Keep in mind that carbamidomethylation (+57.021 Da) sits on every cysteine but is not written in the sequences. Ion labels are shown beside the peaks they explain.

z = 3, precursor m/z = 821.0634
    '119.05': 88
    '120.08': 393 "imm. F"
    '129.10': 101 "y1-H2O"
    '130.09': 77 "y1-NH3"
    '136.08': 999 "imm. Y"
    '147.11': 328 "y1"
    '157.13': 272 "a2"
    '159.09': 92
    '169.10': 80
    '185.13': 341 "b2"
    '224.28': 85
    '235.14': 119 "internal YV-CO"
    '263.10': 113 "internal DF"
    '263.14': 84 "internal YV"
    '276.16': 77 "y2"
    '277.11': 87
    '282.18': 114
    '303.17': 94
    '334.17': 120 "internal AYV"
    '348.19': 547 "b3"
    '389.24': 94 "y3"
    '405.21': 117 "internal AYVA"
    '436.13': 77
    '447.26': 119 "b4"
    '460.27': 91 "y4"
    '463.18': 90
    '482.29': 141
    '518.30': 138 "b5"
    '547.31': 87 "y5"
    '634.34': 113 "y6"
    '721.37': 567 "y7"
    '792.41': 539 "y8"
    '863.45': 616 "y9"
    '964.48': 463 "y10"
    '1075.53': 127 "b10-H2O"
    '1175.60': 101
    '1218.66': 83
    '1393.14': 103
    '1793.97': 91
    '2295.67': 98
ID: LAYVALDFEAEM[Oxidation]QTAASSSALEK (near certain)
Modifications: oxidation on M12
Elemental formula: C107H169N25O39S
Mass error: -1.9 ppm
Intensity explained: 82%
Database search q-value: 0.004
Neutral mass: 2460.168 Da
Order not shown by the fragments: L1-A2, L6-Q13

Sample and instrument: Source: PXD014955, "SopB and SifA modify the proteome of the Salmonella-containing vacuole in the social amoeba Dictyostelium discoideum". Species in the dataset: Dictyostelium discoideum and Salmonella enterica subsp. enterica serovar Typhimurium str. 14028S. Sample details: fraction: gel slice 6. The peptides result from digestion with trypsin. Instrument used: Q Exactive. Fragmentation used: HCD.